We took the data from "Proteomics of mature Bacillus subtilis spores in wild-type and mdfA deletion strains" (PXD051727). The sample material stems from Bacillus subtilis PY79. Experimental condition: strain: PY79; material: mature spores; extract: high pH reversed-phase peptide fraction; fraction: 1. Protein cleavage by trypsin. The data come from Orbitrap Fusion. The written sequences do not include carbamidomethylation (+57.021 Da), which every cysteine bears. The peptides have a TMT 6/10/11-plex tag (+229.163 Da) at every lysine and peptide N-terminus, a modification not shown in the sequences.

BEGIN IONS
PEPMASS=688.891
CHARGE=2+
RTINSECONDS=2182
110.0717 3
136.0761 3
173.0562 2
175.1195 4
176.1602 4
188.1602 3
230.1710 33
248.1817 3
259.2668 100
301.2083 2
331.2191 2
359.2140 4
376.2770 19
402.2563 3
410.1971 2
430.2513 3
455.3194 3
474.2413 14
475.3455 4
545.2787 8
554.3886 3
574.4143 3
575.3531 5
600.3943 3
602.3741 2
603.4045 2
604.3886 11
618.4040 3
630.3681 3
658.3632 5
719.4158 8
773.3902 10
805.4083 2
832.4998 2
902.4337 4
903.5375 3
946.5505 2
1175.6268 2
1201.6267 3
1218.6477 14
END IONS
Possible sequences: {"EDAIN[Deamidated]EVK": "near certain"}
Modifications: deamidation on N5
Monoisotopic mass: 1375.7601 Da
Intensity explained: 42%
Backbone bonds with an ion: 7 of 7
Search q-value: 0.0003
Order not fixed by the main ion series: none
Interpreted peaks: 230.1710 tag ion, 331.2191 a1, 359.2140 b1, 376.2770 y1, 474.2413 b2, 475.3455 y2, 545.2787 b3, 604.3886 y3, 630.3681 a4, 658.3632 b4, 719.4158 y4, 773.3902 b5, 832.4998 y5, 902.4337 b6, 903.5375 y6